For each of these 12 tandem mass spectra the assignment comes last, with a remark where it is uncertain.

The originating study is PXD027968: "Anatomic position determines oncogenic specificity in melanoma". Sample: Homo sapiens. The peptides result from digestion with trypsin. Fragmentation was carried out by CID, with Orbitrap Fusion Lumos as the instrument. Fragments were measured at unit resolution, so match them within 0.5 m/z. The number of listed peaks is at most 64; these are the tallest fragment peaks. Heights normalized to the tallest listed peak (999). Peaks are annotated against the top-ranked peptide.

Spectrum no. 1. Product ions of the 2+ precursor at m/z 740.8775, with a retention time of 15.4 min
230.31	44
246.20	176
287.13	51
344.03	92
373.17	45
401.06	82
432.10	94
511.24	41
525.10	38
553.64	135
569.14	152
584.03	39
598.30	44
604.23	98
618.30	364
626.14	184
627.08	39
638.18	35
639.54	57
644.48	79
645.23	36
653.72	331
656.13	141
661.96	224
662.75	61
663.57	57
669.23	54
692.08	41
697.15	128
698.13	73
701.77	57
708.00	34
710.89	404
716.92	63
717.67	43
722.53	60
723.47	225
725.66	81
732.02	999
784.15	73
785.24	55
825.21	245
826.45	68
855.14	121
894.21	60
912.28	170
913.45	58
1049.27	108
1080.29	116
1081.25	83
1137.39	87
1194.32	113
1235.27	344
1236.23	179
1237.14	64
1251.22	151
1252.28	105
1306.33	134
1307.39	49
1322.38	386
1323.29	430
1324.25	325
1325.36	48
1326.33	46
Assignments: 432.10 y4 | 569.14 y5 | 656.13 y6 | 784.15 y7 | 855.14 y8 | 1080.29 y10 | 1137.39 y11 | 1194.32 y12 | 344.03 b2 | 401.06 b3 | 626.14 b5 | 697.15 b6 | 825.21 b7 | 912.28 b8 | 1049.27 b9 | 525.10 b9 2+ | 553.64 b10 2+ | 1235.27 b11 | 618.30 b11 2+ | 1306.33 b12 | 653.72 b12 2+ | 638.18 y6-H2O | 894.21 b8-H2O | 373.17 a3 | 669.23 a6 | 732.02 precursor-H2O 2+ | 627.08 b5 isotope | 698.13 b6 isotope | 913.45 b8 isotope | 1081.25 y10 isotope | 1236.23 b11 isotope | 1307.39 b12 isotope
Proposed sequence: [+229.1629]-GGGPQAQSHGEAR
Estimated probability: 99%
Error: +1.6 ppm | Bond coverage: 11 of 12 | Source protein: 7SK snRNA methylphosphate capping enzyme (MEPCE, Q7L2J0) | Species: Homo sapiens | Order not shown by the fragments: P4-Q5

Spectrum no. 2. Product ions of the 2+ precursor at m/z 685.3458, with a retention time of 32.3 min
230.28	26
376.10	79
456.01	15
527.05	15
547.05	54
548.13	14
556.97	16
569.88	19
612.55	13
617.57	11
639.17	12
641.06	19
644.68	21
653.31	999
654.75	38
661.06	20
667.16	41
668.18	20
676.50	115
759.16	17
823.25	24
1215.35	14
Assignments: 376.10 y1 | 676.50 precursor-H2O 2+
Proposed sequence: [+229.1629]-AMDEM[+15.9949]NGK[+229.1629]
Estimated probability: 70%
Other contenders: [+229.1629]-AM[+15.9949]DEMNGK[+229.1629] [20%]
Source protein: Heterogeneous nuclear ribonucleoprotein R (HNRNPR, O43390) | Species: Homo sapiens

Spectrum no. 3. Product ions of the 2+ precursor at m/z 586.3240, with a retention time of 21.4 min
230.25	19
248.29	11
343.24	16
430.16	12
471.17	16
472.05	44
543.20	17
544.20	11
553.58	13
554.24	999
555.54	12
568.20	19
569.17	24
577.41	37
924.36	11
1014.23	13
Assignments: 577.41 precursor-H2O 2+
Proposed sequence: [+229.1629]-ASSSSM[+15.9949]K[+229.1629]
Estimated probability: 60%
Other contenders: another sequence or form [40%]

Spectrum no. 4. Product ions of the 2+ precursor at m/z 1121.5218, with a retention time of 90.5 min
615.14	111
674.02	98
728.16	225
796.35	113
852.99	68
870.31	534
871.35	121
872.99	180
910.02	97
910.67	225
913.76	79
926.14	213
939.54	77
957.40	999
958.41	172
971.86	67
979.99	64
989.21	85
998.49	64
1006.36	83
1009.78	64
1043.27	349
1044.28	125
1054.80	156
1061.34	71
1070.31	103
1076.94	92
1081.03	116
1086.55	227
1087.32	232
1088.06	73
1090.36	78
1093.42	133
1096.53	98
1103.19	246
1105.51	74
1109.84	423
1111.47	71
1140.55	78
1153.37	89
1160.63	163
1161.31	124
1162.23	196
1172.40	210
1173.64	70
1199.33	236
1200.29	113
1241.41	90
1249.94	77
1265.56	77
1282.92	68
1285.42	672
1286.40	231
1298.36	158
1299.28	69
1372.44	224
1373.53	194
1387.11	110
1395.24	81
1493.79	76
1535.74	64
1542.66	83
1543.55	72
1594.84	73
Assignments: 674.02 y6 | 870.31 y8 | 957.40 y9 | 1070.31 y10 | 1199.33 y11 | 1298.36 y12 | 615.14 b5 | 728.16 b6 | 1043.27 b9 | 1172.40 b10 | 1285.42 b11 | 1372.44 b12 | 926.14 b8-H2O | 871.35 y8 isotope | 958.41 y9 isotope | 1044.28 b9 isotope | 1200.29 y11 isotope | 1286.40 b11 isotope | 1299.28 y12 isotope | 1373.53 b12 isotope
Proposed sequence: [+42.0106]-AEEQDLSEVELSPVGSEEPR
Estimated probability: 90%
Error: +0.3 ppm | Bond coverage: 8 of 19 | Source protein: Transcription factor SOX-10 (SOX10, P56693) | Species: Homo sapiens | Order not shown by the fragments: A1-D5, S7-E8, P13-V14, G15-R20

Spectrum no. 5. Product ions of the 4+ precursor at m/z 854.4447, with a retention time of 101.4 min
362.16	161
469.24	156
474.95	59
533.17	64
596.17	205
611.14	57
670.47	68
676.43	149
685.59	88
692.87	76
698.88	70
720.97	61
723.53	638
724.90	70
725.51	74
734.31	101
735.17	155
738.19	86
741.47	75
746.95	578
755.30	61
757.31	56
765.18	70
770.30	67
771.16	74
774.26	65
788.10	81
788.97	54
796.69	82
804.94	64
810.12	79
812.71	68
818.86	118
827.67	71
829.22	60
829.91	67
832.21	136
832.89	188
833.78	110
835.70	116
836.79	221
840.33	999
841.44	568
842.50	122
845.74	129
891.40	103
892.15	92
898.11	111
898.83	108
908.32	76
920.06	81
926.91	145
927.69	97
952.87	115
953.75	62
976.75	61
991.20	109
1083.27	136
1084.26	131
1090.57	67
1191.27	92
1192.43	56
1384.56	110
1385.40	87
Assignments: 723.53 y7 | 746.95 y15 2+ | 1191.27 y23 2+ | 741.47 b5 | 840.33 b6 | 841.44 b6 isotope
Proposed sequence: [+229.1629]-SETPPVPPPPPYLASYPGFPENGAPGPPISR
Estimated probability: 60%
Other contenders: another sequence or form [40%]

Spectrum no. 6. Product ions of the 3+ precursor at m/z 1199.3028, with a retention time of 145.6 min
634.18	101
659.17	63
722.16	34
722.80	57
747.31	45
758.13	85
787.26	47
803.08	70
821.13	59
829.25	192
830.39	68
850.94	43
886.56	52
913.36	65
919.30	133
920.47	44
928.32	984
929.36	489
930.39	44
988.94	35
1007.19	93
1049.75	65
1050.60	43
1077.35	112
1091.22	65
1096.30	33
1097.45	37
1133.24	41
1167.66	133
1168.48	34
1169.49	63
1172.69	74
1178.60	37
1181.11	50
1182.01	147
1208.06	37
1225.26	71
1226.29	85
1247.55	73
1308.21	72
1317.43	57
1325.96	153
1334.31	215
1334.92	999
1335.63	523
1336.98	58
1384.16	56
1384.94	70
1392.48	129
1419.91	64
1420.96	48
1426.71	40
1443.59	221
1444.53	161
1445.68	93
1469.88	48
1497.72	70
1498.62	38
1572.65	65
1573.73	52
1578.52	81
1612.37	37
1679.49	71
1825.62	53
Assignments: 634.18 y4 | 747.31 y5 | 919.30 y7 | 1247.55 y10 | 1443.59 y12 | 1572.65 y13 | 850.94 y14 2+ | 1178.60 y21 2+ | 1334.92 y24 2+ | 1384.16 y25 2+ | 659.17 b4 | 758.13 b5 | 829.25 b6 | 928.32 b7 | 1497.72 b13 | 1077.35 b19 2+ | 1325.96 y24-NH3 2+ or y24-H2O 2+ | 830.39 b6 isotope | 920.47 y7 isotope | 929.36 b7 isotope | 1444.53 y12 isotope | 1498.62 b13 isotope | 1573.73 y13 isotope
Proposed sequence: [+229.1629]-SNEVVAVPTNGTVNNVAQEPVNTLGDISGNK[+229.1629]
Estimated probability: 99%
Error: -0.8 ppm | Bond coverage: 13 of 30 | Source protein: Protein PRRC2C (PRRC2C, Q9Y520) | Species: Homo sapiens | Order not shown by the fragments: S1-V4, P8-N10, G11-V13, N14-A17, P20-V21, N22-L24, G25-D26, S28-K31

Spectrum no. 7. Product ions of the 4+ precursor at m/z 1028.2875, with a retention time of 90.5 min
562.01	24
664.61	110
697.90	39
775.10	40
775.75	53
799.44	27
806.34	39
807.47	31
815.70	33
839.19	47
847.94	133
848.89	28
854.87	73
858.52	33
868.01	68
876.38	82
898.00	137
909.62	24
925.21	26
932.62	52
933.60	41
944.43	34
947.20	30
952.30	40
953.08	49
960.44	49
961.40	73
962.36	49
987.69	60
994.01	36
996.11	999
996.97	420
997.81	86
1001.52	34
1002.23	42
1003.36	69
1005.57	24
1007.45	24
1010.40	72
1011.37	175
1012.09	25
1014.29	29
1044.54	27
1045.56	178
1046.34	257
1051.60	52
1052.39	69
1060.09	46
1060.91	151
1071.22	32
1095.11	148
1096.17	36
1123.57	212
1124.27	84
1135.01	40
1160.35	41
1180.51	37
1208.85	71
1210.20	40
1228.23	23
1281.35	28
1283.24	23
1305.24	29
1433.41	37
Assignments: 898.00 y15 2+ | 996.11 y17 2+ | 1045.56 y18 2+ | 1095.11 y19 2+ | 1123.57 y20 2+ | 1208.85 y22 2+ | 847.94 b15 2+ | 876.38 b16 2+ | 1011.37 b19 2+ | 1060.91 b20 2+
Proposed sequence: [+229.1629]-GAGFNQNNGAGSENFGLGVVPVSASPSSVEVHPVLEK[+229.1629]
Estimated probability: 90%
Error: -0.4 ppm | Bond coverage: 7 of 36 | Source protein: YTH domain-containing family protein 3 (YTHDF3, Q7Z739) | Species: Homo sapiens | Order not shown by the fragments: G1-F15, P21-V22, S23-K37

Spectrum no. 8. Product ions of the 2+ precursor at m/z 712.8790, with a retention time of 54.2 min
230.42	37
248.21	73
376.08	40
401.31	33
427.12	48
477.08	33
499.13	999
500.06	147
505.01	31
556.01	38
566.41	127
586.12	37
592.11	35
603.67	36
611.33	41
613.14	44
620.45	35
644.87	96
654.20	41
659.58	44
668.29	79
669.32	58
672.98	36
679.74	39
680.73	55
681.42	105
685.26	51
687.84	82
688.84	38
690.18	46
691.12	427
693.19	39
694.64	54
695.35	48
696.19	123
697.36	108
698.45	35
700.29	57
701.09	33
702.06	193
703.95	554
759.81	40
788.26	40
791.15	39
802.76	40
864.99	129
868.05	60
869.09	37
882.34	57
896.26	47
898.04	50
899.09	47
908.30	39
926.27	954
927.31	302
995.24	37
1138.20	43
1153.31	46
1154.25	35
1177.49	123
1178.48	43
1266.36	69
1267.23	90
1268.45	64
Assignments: 926.27 y9 | 499.13 b3 | 703.95 precursor-H2O 2+ | 500.06 b3 isotope | 927.31 y9 isotope
Proposed sequence: [+229.1629]-GPDGPWGVGTPR
Estimated probability: 90%
Error: +1.6 ppm | Bond coverage: 1 of 11 | Source protein: Rho guanine nucleotide exchange factor 40 (ARHGEF40, Q8TER5) | Species: Homo sapiens | Order not shown by the fragments: G1-D3, G4-R12

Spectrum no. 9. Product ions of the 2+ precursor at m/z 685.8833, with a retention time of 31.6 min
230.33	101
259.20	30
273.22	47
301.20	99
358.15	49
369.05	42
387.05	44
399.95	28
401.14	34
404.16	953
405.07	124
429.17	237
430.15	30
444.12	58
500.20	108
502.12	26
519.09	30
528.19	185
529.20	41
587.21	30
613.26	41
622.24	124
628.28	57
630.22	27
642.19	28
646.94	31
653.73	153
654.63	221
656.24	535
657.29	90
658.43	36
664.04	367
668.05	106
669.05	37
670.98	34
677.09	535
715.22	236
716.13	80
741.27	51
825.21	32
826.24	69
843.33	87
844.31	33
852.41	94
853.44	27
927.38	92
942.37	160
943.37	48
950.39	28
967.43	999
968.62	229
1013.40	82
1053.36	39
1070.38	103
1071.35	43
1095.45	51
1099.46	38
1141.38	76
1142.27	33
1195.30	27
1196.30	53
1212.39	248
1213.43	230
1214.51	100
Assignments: 444.12 y4 | 630.22 y6 | 942.37 y9 | 1013.40 y10 | 358.15 b1 | 429.17 b2 | 500.20 b3 | 927.38 b7 | 1099.46 b9 | 401.14 a2 | 677.09 precursor-H2O 2+ | 430.15 b2 isotope | 943.37 y9 isotope
Proposed sequence: [+229.1629]-QAALQGEATPR
Estimated probability: 90%
Error: +0.3 ppm | Bond coverage: 6 of 10 | Source protein: Peroxynitrite isomerase THAP4 (THAP4, Q8WY91) | Species: Homo sapiens | Order not shown by the fragments: L4-Q5, G6-E7, A8-T9, P10-R11

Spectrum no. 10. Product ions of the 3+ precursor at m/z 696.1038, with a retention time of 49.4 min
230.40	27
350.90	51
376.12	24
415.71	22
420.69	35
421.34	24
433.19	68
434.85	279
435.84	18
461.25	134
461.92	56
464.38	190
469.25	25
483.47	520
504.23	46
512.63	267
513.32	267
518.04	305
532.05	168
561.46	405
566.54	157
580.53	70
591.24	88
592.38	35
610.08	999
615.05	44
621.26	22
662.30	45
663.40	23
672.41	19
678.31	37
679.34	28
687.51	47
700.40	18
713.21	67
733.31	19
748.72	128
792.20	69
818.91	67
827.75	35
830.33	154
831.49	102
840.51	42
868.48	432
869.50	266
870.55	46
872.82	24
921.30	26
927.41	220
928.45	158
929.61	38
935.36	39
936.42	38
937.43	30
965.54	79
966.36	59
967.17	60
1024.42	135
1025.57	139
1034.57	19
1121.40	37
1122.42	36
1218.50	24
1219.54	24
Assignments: 376.12 y1 | 433.19 y2 | 504.23 y3 | 591.24 y4 | 662.30 y5 | 733.31 y6 | 830.33 y7 | 415.71 y7 2+ | 927.41 y8 | 464.38 y8 2+ | 1024.42 y9 | 512.63 y9 2+ | 1121.40 y10 | 561.46 y10 2+ | 1218.50 y11 | 610.08 y11 2+ | 700.40 b2 | 868.48 b4 | 434.85 b4 2+ | 965.54 b5 | 483.47 b5 2+ | 532.05 b6 2+ | 748.72 b11 2+ | 672.41 a2 | 840.51 a4 | 592.38 y4 isotope | 663.40 y5 isotope | 831.49 y7 isotope | 869.50 b4 isotope | 928.45 y8 isotope | 966.36 b5 isotope
Proposed sequence: [+229.1629]-LK[+229.1629]PAPPPPPAASAGK[+229.1629]
Estimated probability: 99%
Error: -1.1 ppm | Bond coverage: 12 of 14 | Source protein: Tyrosine-protein kinase ABL1 (ABL1, P00519) | Species: Homo sapiens | Order not shown by the fragments: L1-K2, P3-A4

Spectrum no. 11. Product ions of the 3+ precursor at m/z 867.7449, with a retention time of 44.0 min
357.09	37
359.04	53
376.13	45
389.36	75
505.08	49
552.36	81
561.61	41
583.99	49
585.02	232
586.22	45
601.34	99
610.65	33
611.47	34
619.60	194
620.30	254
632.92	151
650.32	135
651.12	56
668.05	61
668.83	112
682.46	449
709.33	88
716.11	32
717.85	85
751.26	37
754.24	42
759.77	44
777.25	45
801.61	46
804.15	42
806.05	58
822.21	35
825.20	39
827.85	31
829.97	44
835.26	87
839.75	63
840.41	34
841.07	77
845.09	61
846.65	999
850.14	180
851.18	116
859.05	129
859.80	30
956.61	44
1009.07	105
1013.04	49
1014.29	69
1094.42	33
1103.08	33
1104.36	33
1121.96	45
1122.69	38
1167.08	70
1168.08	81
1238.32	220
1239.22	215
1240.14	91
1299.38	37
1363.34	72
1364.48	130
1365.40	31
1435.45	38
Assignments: 359.04 y3 | 585.02 y5 | 357.09 y6 2+ | 1238.32 y11 | 619.60 y11 2+ | 717.85 y13 2+ | 777.25 b4 | 632.92 b9 2+ | 1363.34 b10 | 682.46 b10 2+ | 859.05 b13 2+ | 1009.07 b16 2+ | 1121.96 b18 2+ | 850.14 b13-H2O 2+ | 505.08 a2 | 709.33 y13-NH3 2+ or y13-H2O 2+ | 586.22 y5 isotope | 1239.22 y11 isotope
Proposed sequence: [+229.1629]-RM[+15.9949]EDEGGFPVPQENGQPESPR
Estimated probability: 90%
Error: +0.0 ppm | Bond coverage: 8 of 20 | Source protein: Protein FAM83H (FAM83H, Q6ZRV2) | Species: Homo sapiens | Order not shown by the fragments: R1-D4, E5-F8, P11-E13, N14-G15, P17-E18, S19-R21

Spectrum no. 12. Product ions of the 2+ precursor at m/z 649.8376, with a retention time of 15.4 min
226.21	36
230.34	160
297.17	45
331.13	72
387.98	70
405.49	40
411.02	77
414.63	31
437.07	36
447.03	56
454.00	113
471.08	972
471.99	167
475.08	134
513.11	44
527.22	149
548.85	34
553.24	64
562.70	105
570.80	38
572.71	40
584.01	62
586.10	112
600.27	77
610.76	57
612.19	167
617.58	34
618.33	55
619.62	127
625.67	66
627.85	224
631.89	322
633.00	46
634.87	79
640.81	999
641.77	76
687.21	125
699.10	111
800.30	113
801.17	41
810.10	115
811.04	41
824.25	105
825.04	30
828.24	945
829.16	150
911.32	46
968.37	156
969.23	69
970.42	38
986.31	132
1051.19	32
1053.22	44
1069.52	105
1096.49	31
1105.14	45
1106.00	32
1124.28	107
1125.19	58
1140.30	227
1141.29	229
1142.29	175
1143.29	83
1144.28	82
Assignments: 471.08 y4 | 600.27 y5 | 687.21 y6 | 824.25 y7 | 911.32 y8 | 968.37 y9 | 331.13 b1 | 387.98 b2 | 475.08 b3 | 612.19 b4 | 699.10 b5 | 828.24 b6 | 1053.22 b8 | 527.22 b8 2+ | 1124.28 b9 | 562.70 b9 2+ | 800.30 a6 | 1096.49 a9 | 454.00 y4-NH3 or b7-H2O 2+ | 640.81 precursor-H2O 2+ | 471.99 y4 isotope | 829.16 b6 isotope | 969.23 y9 isotope | 1125.19 b9 isotope
Proposed sequence: [+229.1629]-TGSHSEPQAR
Estimated probability: 99%
Error: +2.2 ppm | Bond coverage: 8 of 9 | Source protein: Constitutive coactivator of PPAR-gamma-like protein 1 (FAM120A, Q9NZB2) | Species: Homo sapiens | Order not shown by the fragments: P7-Q8